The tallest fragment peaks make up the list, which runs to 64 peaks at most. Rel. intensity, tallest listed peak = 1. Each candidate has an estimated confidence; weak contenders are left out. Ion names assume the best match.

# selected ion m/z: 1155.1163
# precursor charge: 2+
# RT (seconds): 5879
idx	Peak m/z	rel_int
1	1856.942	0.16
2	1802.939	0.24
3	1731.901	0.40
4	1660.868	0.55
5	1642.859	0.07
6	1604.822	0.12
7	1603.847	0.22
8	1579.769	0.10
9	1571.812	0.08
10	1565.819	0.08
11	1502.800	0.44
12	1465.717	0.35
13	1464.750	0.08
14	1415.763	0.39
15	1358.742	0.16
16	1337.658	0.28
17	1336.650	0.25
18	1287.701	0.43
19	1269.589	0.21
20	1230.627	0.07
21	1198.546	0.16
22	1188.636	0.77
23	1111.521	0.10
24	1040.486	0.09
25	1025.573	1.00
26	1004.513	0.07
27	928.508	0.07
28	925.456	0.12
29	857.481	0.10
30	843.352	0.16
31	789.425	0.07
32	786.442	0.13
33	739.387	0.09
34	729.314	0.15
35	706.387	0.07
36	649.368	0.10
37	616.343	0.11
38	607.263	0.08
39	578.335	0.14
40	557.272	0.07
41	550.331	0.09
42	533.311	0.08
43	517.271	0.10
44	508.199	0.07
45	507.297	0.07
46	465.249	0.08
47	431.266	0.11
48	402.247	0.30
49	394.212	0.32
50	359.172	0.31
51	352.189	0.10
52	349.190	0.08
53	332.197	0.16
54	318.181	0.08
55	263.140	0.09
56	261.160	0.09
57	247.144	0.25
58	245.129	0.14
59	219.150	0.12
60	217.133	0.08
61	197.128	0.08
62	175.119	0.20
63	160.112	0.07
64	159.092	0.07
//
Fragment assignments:
y1	175.119
y3	402.247
y4	517.271
y5	616.343
y7	786.442
y8	857.481
y9	928.508
y10	1025.573
y11	1188.636
y12	1287.701
y13	1358.742
y14	1415.763
y15	1502.800
y16	1603.847
y17	1660.868
y18	1731.901
y19	1802.939
b2	247.144
b3	394.212
b4	507.297
b5	578.335
b6	649.368
b7	706.387
y17-H2O	1642.859
b8-H2O	789.425
b11-H2O	1004.513
a2	219.150
int. FL	261.160
int. VY	263.140
int. FLA	332.197
int. VFLA	431.266
Assignment: FVFLAAGTSGAVYPAAGIVDQVR - 0.99
Modified residues: none; Elemental formula: C107H165N27O30; Monoisotopic mass: 2308.2216 Da; Share of listed intensity explained: 64%; Backbone bonds with an ion: 19 of 22; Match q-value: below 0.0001; Source protein: NAD-dependent protein deacylase (cobB, Q1D737); Taxon: Myxococcus xanthus; Measured neutral mass: 2308.218 Da; Order taken from the database: F1-V2, G17-I18, Q21-V22

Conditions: Source organism: Myxococcus xanthus DK 1622. Sample conditions: strain: DK1622 derivative. The digest was prepared with trypsin. Mass spectrometer: Q Exactive.